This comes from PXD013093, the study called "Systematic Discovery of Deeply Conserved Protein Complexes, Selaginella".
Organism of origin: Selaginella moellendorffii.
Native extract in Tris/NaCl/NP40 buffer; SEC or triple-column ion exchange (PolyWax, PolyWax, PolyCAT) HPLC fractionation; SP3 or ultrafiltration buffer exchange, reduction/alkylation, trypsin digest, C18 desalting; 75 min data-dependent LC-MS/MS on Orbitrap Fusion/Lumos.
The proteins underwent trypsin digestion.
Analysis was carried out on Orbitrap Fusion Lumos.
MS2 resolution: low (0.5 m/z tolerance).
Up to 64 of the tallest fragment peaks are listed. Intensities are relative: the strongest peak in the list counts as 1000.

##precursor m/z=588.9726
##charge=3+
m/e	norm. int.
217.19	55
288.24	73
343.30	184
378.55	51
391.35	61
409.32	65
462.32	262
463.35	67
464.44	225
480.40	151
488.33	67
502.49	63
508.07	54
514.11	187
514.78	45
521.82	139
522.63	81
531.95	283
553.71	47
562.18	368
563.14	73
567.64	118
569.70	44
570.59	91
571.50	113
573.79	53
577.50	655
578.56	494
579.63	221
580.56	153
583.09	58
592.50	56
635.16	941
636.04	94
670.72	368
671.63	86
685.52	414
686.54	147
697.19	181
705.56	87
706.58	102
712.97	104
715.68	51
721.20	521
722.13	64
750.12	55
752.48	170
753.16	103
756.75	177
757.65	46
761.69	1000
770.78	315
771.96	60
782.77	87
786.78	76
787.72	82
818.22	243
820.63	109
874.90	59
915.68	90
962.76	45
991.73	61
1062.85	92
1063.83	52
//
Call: QPVTALIDGNAPEFHR
Reliability: 0.99
Modified residues: none | Molecular formula: C78H121N23O24 | Error: +0.3 ppm | Matched intensity: 37% | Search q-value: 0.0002 | Neutral mass: 1763.896 Da | Order not fixed by the main ion series: Q1-P2, G9-A11, P12-R16
Fragment ions: y5^2+ (343.30) | b4-NH3 (409.32) | y8^2+ (464.44) | y14^3+ (514.11) | y9^2+ (521.82) | b11-H2O^2+ (531.95) | parent-H2O^3+ (583.09) | y11^2+ (635.16) | y12^2+ (670.72) | y5 (685.52) | y5 13C (686.54) | b7-H2O (705.56) | y13^2+ (721.20) | y14^2+ (770.78)